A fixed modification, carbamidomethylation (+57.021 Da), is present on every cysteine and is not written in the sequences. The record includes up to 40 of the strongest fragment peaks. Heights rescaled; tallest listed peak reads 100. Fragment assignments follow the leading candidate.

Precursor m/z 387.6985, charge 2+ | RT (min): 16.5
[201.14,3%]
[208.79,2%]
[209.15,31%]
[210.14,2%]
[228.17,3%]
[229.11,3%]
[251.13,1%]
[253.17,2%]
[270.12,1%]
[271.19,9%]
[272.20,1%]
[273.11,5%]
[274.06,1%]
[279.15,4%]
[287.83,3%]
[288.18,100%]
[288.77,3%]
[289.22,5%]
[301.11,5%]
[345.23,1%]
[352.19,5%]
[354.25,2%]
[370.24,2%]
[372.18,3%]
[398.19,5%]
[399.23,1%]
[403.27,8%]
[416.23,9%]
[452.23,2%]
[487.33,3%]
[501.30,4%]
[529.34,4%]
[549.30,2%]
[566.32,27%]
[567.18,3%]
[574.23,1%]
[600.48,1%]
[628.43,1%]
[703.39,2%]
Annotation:
416.23,y4
208.79,y4^2+
398.19,y4-H2O
271.19,b2-NH3 or y2-NH3
288.18,y2 or b2
Sequence: [Acetyl]-MNAAGIR - 90%
PTMs: acetylation on the N-terminus
Chemical formula: C31H55N11O10S
Theoretical neutral mass: 773.3854 Da
Mass error: -3.8 ppm
Share of listed intensity explained: 46%
Organism: Homo sapiens
Measured neutral mass: 773.382 Da

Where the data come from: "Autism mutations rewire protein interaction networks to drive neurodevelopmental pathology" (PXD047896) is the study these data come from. Species of origin: Homo sapiens. Digestion: trypsin. Tandem mass spectra were obtained by HCD. Fragment masses are of low resolution, good to about 0.5 m/z.